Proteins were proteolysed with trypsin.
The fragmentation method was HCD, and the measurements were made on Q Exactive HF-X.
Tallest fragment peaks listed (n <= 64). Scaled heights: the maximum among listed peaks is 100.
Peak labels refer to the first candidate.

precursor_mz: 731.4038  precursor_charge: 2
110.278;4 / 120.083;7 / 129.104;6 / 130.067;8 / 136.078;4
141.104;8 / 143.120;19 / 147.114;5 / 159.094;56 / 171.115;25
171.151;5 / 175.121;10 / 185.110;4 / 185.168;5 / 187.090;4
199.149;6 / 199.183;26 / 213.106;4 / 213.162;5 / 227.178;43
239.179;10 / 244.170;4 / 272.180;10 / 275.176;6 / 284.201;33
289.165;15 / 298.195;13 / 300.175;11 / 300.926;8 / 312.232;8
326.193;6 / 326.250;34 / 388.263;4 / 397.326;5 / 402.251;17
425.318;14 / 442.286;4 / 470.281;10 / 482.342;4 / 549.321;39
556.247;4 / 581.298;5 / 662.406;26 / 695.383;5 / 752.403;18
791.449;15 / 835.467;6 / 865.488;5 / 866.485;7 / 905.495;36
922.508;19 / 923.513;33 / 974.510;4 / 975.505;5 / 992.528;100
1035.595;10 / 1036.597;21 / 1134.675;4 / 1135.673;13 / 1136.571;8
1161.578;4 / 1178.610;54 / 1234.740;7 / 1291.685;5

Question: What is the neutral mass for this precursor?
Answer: 1460.793 Da, where the mass equals 2 times (m/z − 1.00728).

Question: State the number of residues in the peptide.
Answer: 12 residues long.

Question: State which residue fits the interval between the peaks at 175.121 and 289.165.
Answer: The peaks are 114.044 apart, matching asparagine (N) with residue mass 114.043.

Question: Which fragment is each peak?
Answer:
- y1 +R, 175.12
- y2 +N, 289.17
- y3 +L, 402.25
- y4 +F, 549.32
- y5 +I, 662.41
- y6 +E, 791.45
- y7 +N, 905.50
- y8 +S, 992.53
- y9 +W, 1178.61
- y10 +L, 1291.69
- b2 +GL, 171.12
- b3 +L, 284.20
- b4 +W, 470.28
- y8-H2O, 974.51
- y8-NH3, 975.51
- y9-NH3, 1161.58
- y9-NH3++, 581.30
- a2, 143.12
- a4, 442.29
- LW-CO internal, 272.18
- LW internal, 300.18
- immonium F, 120.08
- immonium W, 159.09

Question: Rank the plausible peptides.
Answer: {"GLLWSNEIFLNR": 0.99}
Probably mixed in: ILVVIGIGGSYLGAK [z=2] - y1 147.11, b2 227.18, y3 275.18, b3 326.25, y4 388.26, b4 425.32, y7 695.38, y8 752.40, y9 865.49, y10 922.51, y11 1035.60